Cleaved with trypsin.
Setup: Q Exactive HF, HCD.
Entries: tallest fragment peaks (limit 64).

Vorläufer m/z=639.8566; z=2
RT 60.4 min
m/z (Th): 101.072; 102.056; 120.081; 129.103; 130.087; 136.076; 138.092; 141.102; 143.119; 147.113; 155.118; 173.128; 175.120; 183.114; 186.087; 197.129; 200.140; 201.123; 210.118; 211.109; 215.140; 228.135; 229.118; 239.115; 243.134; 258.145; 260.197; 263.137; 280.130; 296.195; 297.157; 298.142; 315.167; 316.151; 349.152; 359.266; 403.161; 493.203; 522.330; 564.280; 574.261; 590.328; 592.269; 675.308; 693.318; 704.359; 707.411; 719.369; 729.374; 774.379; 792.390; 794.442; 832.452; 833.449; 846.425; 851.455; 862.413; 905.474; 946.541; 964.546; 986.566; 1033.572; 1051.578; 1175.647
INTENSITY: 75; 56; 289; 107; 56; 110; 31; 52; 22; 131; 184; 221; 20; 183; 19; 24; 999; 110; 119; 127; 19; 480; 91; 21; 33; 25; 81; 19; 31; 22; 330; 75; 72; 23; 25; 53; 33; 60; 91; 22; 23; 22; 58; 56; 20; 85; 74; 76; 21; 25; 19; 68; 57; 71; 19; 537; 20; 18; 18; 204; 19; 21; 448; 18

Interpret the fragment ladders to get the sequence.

Precursor m/z 639.8566, charge 2+, neutral mass 1277.699 Da.

Reading the y ions from the C-terminus, with water plus a proton (19.018) as the start:
y1 147.113: +128.095 = K
y2 260.197: +113.084 = L/I
y3 359.266: +99.069 = V
y4 522.330: +163.064 = Y
y6 707.411: +185.081 = a mass that would fit A + N, or G + Q
y7 794.442: +87.031 = S
y8 851.455: +57.013 = G
y9 964.546: +113.091 = L/I
y10 1051.578: +87.032 = S
Difference between MH+ and the last y ion: 227.13 = a mass that would fit A + R, or L/I + N, or Q + V

b fragments, read from the N-terminus, starting with one proton (1.007):
b2 228.135: +227.128 = a mass that would fit A + R, or L/I + N, or Q + V
b3 315.167: +87.032 = S

Putting the steps together: <gap 227.128>SLGS<gap 185.081>YVLK. This is not a full sequence. L is written for L/I.

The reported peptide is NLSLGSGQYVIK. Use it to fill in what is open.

227.128 = NL (calculated 227.127)
185.081 = GQ (calculated 185.080)
Its calculated mass is 1277.698 Da, and the precursor gives 1277.699.

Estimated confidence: secure, 99%
Fragment ions: {"200.140": "a2", "851.455": "y8", "228.135": "b2", "1051.578": "y10", "297.157": "b3-H2O", "173.128": "internal LS-CO", "964.546": "y9", "183.114": "internal LS-H2O", "147.113": "y1", "211.109": "b2-NH3", "201.123": "internal LS", "136.076": "Imm-Y", "129.103": "y1-H2O", "522.330": "y4", "260.197": "y2", "298.142": "b3-NH3", "101.072": "Imm-Q", "707.411": "y6", "315.167": "b3", "833.449": "y8-H2O", "794.442": "y7", "130.087": "y1-NH3", "359.266": "y3", "258.145": "internal SLG", "349.152": "internal GQY", "1033.572": "y10-H2O", "263.137": "internal YV", "186.087": "internal GQ", "946.541": "y9-H2O"}